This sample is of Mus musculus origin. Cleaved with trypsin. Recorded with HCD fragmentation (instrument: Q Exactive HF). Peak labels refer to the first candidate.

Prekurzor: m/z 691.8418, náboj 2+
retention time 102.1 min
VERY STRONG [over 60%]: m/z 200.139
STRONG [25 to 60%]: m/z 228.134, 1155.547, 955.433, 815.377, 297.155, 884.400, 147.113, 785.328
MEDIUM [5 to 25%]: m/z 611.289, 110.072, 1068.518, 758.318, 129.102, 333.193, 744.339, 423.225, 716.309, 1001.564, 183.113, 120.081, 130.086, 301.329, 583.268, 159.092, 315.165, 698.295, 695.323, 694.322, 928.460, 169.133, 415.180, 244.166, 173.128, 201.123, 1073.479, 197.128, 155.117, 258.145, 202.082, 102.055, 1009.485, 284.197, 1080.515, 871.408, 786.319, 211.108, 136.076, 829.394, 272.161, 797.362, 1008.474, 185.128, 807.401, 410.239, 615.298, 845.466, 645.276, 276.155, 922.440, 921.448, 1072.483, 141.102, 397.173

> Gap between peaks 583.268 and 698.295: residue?
It works out to 115.027, which fits aspartate (D) (residue mass 115.027).

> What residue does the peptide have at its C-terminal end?
K, that is, lysine.

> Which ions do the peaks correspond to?
ion	m/z
y1 +K	147.113
y2 +W	333.193
y4 +CF	583.268
y5 +D	698.295
y6 +S	785.328
y7 +V	884.400
y8 +A	955.433
y9 +L	1068.518
y10 +S	1155.547
b2 +NL	228.134
b3 +S	315.165
y1-H2O	129.102
y1-NH3	130.086
b2-NH3	211.108
b3-H2O	297.155
b4-H2O	410.239
a2	200.139
internal LS-CO	173.128
internal LS-H2O	183.113
internal LA	185.128
internal LS	201.123
internal AVS	258.145
internal SLA	272.161
internal LAV	284.197
Imm-F	120.081
Imm-W	159.092

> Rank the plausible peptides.
NLSLAVSDCFWK
How sure: 99%
Alternatives: none
Probably mixed in: VPSTETEALASNLM(ox)GMFEK (3+, m/z 691.00): b2 197.128, y2 276.155, y3 423.225, y5 611.289, b6 615.298, b7 744.339, y6 758.318, b8 815.377, y7 871.408, b9 928.460, y9 1072.483